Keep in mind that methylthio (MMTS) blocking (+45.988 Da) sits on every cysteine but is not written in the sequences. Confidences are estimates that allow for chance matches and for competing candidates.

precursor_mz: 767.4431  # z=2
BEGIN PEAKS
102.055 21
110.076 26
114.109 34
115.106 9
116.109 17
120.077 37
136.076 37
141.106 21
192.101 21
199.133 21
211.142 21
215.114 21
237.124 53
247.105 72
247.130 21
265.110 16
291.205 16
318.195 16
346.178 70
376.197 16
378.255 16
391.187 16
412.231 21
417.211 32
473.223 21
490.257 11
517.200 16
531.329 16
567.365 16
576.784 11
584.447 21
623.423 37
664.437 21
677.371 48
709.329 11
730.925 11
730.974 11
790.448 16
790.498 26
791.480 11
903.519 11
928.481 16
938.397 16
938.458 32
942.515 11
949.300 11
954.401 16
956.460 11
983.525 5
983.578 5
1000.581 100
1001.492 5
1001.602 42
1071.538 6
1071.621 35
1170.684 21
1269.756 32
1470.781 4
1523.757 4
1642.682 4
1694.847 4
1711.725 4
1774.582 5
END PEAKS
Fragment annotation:
- 677.371: y6
- 790.448: y7
- 903.519: y8
- 1000.581: y9
- 1071.621: y10
- 1170.684: y11
- 1269.756: y12
- 265.110: b2
- 247.105: b2-H2O
- 346.178: b3-H2O
- 237.124: a2
- 120.077: Imm-F
- 136.076: Imm-Y
Peptide call: YTVVAPIIGIQGFR [99%]
Molecular formula: C73H116N18O18; Bonds covered: 7 of 13; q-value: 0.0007

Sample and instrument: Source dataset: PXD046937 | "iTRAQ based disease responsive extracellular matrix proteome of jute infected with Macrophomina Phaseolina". This sample is of Corchorus olitorius origin. The sample: run type: fraction series; material: seedling extracellular matrix; extract: CaCl2-extracted cell wall proteins; itraq mix: uninfected control (114), Macrophomina phaseolina infected 24 h (115), 48 h (116), 96 h (117); fraction: SCX fraction 8. Proteins were subjected to digestion with trypsin. These spectra were measured on TripleTOF 6600.